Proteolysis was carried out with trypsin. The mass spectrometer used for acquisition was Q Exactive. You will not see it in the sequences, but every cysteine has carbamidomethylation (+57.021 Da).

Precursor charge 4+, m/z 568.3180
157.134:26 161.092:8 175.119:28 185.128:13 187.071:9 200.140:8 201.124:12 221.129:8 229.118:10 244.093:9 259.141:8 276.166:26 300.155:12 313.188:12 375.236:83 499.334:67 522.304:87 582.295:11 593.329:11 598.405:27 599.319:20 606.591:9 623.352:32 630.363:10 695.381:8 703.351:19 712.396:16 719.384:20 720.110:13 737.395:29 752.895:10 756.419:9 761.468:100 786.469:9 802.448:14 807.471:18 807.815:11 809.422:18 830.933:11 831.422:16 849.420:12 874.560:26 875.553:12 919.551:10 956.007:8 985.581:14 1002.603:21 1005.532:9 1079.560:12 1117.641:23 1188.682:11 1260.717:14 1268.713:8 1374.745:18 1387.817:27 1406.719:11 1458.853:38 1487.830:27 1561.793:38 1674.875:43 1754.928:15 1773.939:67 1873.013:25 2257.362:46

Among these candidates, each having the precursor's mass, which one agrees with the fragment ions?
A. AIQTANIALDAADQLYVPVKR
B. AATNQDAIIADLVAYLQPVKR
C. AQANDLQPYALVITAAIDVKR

Candidate A.

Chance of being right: 99%
Ion assignments: 157.134 = a(2), 175.119 = y(1), 185.128 = b(2), 200.140 = y(5)(3+), 300.155 = int. ALD, 313.188 = b(3), 499.334 = y(4), 582.295 = b(6)-NH3, 598.405 = y(5), 599.319 = b(6), 630.363 = y(11)(2+), 695.381 = b(7)-NH3, 712.396 = b(7), 761.468 = y(6), 874.560 = y(7), 985.581 = y(8)-NH3, 1002.603 = y(8), 1117.641 = y(9), 1188.682 = y(10), 1374.745 = y(12), 1487.830 = y(13), 1754.928 = b(17)-NH3